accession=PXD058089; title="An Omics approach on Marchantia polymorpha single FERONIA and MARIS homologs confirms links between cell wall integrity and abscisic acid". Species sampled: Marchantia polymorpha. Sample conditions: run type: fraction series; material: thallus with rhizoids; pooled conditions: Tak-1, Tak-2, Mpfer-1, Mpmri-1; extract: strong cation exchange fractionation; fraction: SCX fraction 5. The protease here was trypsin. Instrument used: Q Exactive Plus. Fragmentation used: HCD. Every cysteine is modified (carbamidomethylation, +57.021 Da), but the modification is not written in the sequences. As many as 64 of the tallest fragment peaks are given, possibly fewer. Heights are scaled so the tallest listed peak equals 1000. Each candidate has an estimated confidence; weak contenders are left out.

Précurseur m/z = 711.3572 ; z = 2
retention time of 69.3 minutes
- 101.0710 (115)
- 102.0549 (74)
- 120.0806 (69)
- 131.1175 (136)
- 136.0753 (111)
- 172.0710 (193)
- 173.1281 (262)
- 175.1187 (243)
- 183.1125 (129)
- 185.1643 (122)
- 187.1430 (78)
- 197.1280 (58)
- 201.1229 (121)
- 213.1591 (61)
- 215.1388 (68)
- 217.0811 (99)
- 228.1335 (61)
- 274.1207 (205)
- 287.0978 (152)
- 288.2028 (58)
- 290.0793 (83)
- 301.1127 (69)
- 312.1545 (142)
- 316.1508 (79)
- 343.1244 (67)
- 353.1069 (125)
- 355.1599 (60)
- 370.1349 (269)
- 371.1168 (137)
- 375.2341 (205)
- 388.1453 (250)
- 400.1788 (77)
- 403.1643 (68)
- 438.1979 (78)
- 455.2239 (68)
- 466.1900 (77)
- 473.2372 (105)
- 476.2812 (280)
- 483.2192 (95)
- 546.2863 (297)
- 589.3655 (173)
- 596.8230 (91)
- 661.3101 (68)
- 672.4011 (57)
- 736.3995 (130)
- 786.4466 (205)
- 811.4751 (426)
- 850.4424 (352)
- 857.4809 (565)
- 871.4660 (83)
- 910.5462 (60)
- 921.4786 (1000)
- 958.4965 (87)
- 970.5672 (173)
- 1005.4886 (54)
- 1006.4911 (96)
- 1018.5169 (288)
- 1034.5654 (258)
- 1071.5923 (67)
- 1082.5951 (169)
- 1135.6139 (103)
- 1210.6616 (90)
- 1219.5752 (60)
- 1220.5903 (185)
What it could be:
1. GNDTIANM(ox)ITSIR 99%
PTMs: oxidation on M8 | Elemental formula: C57H100N18O22S | Intensity explained: 50% | Bond coverage: 11 of 12 | Protein match: Small ribosomal subunit protein uS8c (rps8, P06362) | Protein positions: 2-14 | Organism: Marchantia polymorpha | Measured neutral mass: 1420.700 Da | Order not shown by the fragments: G1-N2
Annotated peaks:
- 101.0710 (115) (?)
- 102.0549 (74) (?)
- 120.0806 (69) (?)
- 131.1175 (136) (?)
- 136.0753 (111) (?)
- 172.0710 (193) (b2)
- 173.1281 (262) (?)
- 175.1187 (243) (y1)
- 183.1125 (129) (?)
- 185.1643 (122) (?)
- 187.1430 (78) (?)
- 197.1280 (58) (?)
- 201.1229 (121) (?)
- 213.1591 (61) (?)
- 215.1388 (68) (?)
- 217.0811 (99) (?)
- 228.1335 (61) (?)
- 274.1207 (205) (?)
- 287.0978 (152) (b3)
- 288.2028 (58) (y2)
- 290.0793 (83) (?)
- 301.1127 (69) (?)
- 312.1545 (142) (?)
- 316.1508 (79) (?)
- 343.1244 (67) (?)
- 353.1069 (125) (?)
- 355.1599 (60) (?)
- 370.1349 (269) (b4-H2O)
- 371.1168 (137) (b4-NH3)
- 375.2341 (205) (y3)
- 388.1453 (250) (b4)
- 400.1788 (77) (?)
- 403.1643 (68) (?)
- 438.1979 (78) (?)
- 455.2239 (68) (?)
- 466.1900 (77) (?)
- 473.2372 (105) (?)
- 476.2812 (280) (y4)
- 483.2192 (95) (b5-H2O)
- 546.2863 (297) (?)
- 589.3655 (173) (y5)
- 596.8230 (91) (?)
- 661.3101 (68) (?)
- 672.4011 (57) (y6-CH4SO)
- 736.3995 (130) (y6)
- 786.4466 (205) (y7-CH4SO)
- 811.4751 (426) (?)
- 850.4424 (352) (y7)
- 857.4809 (565) (y8-CH4SO)
- 871.4660 (83) (?)
- 910.5462 (60) (?)
- 921.4786 (1000) (y8)
- 958.4965 (87) (?)
- 970.5672 (173) (y9-CH4SO)
- 1005.4886 (54) (?)
- 1006.4911 (96) (?)
- 1018.5169 (288) (?)
- 1034.5654 (258) (y9)
- 1071.5923 (67) (?)
- 1082.5951 (169) (?)
- 1135.6139 (103) (y10)
- 1210.6616 (90) (?)
- 1219.5752 (60) (?)
- 1220.5903 (185) (?)